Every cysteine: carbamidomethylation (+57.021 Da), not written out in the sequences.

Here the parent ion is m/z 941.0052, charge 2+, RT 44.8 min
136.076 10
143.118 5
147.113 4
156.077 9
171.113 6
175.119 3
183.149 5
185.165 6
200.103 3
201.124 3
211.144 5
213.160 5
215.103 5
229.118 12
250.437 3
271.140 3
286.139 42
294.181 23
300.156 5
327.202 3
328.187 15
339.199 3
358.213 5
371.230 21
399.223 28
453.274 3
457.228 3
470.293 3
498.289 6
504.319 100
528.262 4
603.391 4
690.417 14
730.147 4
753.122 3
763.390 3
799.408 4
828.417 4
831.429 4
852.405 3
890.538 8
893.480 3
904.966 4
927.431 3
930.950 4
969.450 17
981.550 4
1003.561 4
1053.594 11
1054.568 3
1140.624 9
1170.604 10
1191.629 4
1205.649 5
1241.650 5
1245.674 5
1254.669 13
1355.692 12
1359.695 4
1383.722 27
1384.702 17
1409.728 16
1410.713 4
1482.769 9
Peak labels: {"147.113": "y1", "294.181": "y2", "504.319": "y4", "603.391": "y5", "690.417": "y6", "890.538": "y8", "1053.594": "y9", "1140.624": "y10", "1254.669": "y11", "1383.722": "y12", "1482.769": "y13", "171.113": "b2", "286.139": "b3", "399.223": "b4", "498.289": "b5", "828.417": "b8", "1359.695": "b13-H2O", "143.118": "a2", "371.230": "a4", "470.293": "a5", "183.149": "internal PI-CO", "185.165": "internal LV-CO", "201.124": "internal SI", "211.144": "internal PI", "213.160": "internal LV", "229.118": "internal DL", "300.156": "internal ADL", "328.187": "internal DLV", "358.213": "internal PIF", "457.228": "internal DLVE", "136.076": "Y immonium"}
Candidates, best first:
  VADLVENSYSISVPIFK	99%
Mods: none
Molecular formula: C87H137N19O27
Calculated mass: 1879.9931 Da
Mass error: +1.4 ppm
Protein: Vigilin (HDLBP, Q00341)
Protein's organism: Homo sapiens

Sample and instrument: Sample from Homo sapiens. Experimental condition: run type: fraction series; strain: Hep3B; material: cells; health: hepatocellular carcinoma; method: Q Exactive, data-dependent LC-MS/MS; fraction: fraction 14. Tandem mass spectra were obtained by HCD.